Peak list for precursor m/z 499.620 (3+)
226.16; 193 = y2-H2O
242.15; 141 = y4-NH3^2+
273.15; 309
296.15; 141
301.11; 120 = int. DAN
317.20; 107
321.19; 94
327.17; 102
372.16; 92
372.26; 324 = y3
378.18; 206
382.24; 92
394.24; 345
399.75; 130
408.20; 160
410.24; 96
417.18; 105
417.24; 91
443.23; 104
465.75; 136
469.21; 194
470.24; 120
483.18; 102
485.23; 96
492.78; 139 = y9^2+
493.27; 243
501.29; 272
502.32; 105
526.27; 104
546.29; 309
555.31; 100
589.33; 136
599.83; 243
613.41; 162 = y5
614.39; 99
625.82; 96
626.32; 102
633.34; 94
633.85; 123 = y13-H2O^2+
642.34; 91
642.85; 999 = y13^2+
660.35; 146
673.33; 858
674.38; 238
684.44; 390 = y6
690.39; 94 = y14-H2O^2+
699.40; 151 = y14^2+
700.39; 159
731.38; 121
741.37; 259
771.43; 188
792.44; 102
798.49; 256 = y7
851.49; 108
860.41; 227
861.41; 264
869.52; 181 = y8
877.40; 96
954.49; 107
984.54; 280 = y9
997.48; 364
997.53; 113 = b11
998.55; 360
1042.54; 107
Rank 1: VLSGGVDANALQKPK
Assignment confidence: 99%
Lower-ranked matches: none found
PTMs: none; Formula: C65H113N19O21; Calculated monoisotopic mass: 1495.8358 Da; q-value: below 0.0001; Protein: Transcription termination factor Rho (rho, A0A1M5IP70); Measured neutral mass: 1495.838 Da

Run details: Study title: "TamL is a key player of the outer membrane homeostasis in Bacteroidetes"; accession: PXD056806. The biological source of the sample is Flavobacterium johnsoniae. The proteins were cleaved with trypsin. The data come from timsTOF Pro.